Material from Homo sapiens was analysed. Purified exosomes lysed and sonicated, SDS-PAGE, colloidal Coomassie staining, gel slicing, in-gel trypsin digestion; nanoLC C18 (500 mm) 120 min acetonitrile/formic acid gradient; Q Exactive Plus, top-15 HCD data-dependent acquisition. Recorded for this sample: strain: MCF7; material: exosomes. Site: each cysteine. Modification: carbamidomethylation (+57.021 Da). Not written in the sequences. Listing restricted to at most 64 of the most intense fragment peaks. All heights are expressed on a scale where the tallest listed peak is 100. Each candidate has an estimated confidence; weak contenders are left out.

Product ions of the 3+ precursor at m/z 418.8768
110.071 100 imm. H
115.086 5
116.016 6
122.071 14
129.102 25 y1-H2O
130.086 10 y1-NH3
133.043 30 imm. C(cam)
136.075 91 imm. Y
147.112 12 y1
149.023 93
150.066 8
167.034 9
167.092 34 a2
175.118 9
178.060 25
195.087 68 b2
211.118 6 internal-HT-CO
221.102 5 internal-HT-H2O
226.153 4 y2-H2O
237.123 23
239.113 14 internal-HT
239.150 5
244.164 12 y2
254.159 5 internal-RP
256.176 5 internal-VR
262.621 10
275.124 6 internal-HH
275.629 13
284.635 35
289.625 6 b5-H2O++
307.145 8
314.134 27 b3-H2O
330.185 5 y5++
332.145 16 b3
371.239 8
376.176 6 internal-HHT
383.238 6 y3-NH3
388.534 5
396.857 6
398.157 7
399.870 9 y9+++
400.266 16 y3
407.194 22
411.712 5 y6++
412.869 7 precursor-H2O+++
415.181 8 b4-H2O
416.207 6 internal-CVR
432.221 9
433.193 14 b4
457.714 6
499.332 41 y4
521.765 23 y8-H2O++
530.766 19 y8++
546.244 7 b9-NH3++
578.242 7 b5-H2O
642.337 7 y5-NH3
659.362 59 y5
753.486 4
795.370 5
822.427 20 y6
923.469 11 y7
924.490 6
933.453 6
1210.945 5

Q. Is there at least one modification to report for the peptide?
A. No, none to report.

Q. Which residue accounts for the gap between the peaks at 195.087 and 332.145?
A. Delta = 137.058; match: histidine (H) (residue mass 137.059).

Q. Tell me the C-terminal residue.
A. Residue: lysine (K).

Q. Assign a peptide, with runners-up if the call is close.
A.
- GHHTYCVRPK: secure, 99%